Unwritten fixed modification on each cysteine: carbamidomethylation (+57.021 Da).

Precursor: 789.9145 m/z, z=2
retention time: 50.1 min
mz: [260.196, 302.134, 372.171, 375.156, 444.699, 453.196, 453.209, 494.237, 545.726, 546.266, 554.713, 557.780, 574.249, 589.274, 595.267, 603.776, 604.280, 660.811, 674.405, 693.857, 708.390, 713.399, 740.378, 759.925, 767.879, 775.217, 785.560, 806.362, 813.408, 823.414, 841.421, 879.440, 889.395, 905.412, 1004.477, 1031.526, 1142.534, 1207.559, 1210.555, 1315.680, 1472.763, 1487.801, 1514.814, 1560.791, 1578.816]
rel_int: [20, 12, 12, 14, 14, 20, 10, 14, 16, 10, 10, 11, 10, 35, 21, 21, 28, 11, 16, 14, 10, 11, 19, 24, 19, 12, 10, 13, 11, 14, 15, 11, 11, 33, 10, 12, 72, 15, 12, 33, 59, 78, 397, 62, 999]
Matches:
1) VM(+15.99)RADGTGTVSDIIK - 90%
Molecular formula: C65H115N19O24S | Calculated monoisotopic mass: 1577.8083 Da | Explained intensity: 59% | Stretches of unproven order: M2-D5, G6-T9, I14-K15
Assigned peaks:
ion	m/z
parent+	1578.816
b12-CH4SO+	1142.534
b5+	589.274
y13-NH3+	1315.680
b9+	905.412
b12++ isotope	604.280
b12-NH3++	595.267
b12++	603.776
y2+	260.196
y14++	740.378
y6+	674.405
b10-NH3++	494.237
b9-NH3++	444.699
b9++	453.209
b11++	546.266
b10+	1004.477

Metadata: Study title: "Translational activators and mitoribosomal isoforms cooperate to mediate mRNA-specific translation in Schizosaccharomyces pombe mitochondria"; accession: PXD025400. Organism of origin: Schizosaccharomyces pombe 927. The study identifies translational activators (Cbp7, Cbp8) and partners controlling Cytb and Cox1 synthesis in fission yeast mitochondria. cMyc-tagged Cbp7, Mrh5 and Ppr4 were immunoprecipitated from mitochondrial extracts, with an untagged wild type as control, and co-purifying proteins were identified by LC-MS/MS. Experimental condition: material: mitochondria; extract: anti-cMyc immunoprecipitate. Enzyme used for proteolysis: trypsin. Instrument used: timsTOF Pro.